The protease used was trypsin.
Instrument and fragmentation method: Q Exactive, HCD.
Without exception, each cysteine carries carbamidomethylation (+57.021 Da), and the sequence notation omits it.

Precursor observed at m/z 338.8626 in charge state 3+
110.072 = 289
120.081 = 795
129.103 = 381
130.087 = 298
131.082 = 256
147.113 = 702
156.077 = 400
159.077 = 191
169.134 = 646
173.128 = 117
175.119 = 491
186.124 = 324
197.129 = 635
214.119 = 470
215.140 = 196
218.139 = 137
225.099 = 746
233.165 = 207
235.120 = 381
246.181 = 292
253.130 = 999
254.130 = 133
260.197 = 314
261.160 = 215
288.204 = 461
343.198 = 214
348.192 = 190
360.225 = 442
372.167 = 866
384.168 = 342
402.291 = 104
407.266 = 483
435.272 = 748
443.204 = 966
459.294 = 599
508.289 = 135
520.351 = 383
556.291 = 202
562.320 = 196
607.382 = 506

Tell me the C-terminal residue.
Lysine, symbol K.

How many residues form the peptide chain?
A total of 9 residues.

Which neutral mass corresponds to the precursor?
A neutral mass of 1013.566 Da follows from (m/z − 1.00728) × 3.

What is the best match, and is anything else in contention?
1. SHFAIVNVK: high

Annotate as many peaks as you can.
110.07 [imm. H] | 120.08 [imm. F] | 129.10 [y1-H2O+] | 130.09 [y1-NH3+] | 147.11 [y1+] | 225.10 [b2+] | 246.18 [y2+] | 343.20 [y3-NH3+] | 360.23 [y3+] | 372.17 [b3+] | 443.20 [b4+] | 459.29 [y4+] | 556.29 [b5+]

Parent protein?
Fanconi anemia group I protein (FANCI, B0I564, Gallus gallus), residues 1069 to 1077.